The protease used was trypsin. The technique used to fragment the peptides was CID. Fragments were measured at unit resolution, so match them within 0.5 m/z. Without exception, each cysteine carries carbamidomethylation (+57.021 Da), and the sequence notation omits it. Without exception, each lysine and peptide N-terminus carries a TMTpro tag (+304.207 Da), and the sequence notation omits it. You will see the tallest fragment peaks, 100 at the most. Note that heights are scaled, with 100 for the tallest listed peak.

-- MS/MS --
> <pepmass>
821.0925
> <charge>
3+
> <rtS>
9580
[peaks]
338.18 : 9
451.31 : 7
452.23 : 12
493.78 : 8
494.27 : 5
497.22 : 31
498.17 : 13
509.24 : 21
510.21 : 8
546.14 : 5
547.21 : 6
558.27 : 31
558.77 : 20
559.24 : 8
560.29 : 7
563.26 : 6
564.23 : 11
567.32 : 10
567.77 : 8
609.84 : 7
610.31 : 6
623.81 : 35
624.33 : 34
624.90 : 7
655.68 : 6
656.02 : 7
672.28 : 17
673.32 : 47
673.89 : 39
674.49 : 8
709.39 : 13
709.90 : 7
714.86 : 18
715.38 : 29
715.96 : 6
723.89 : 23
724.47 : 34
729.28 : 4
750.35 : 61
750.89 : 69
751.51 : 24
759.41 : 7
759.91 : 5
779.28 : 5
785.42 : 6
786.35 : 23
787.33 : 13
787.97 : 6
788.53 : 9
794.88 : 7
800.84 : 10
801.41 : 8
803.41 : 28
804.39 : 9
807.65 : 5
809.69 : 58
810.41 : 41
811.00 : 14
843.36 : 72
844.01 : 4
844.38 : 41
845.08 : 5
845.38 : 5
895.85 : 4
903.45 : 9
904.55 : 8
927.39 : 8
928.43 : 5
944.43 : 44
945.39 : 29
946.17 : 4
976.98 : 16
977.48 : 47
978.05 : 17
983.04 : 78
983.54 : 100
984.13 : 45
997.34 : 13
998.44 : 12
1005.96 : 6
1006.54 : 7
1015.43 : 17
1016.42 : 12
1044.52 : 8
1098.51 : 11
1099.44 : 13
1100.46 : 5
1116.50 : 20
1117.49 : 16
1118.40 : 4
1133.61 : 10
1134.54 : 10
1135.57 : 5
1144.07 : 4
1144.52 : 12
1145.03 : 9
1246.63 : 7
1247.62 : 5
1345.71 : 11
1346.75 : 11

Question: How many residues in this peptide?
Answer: It contains 19 residues.

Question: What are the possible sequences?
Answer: LWEGLTELVTATGNYGNYR 0.99

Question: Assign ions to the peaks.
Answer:
mz,ion
338.18,y2
452.23,y3
509.24,y4
510.21,y4 isotope
558.77,y10++
672.28,y5
673.32,b9++
714.86,b10-H2O++
723.89,b10++
729.28,y13++
750.35,b11-H2O++
759.41,b11++
786.35,y6
787.33,y6 isotope
810.41,b12++
843.36,y7
903.45,b5
927.39,y8-NH3
928.43,y8-NH3 isotope
944.43,y8
945.39,y8 isotope
977.48,b15++
1015.43,y9
1016.42,y9 isotope
1116.50,y10
1117.49,y10 isotope
1133.61,b7
1144.52,b18++
1246.63,b8
1247.62,b8 isotope
1345.71,b9
1346.75,b9 isotope

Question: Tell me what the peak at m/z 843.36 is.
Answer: m/z 843.36 = y7; the last 7 residues (GNYGNYR), charge 1+.

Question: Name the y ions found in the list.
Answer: y2, y3, y4, y5, y6, y7, y8, y9, y10 and y13.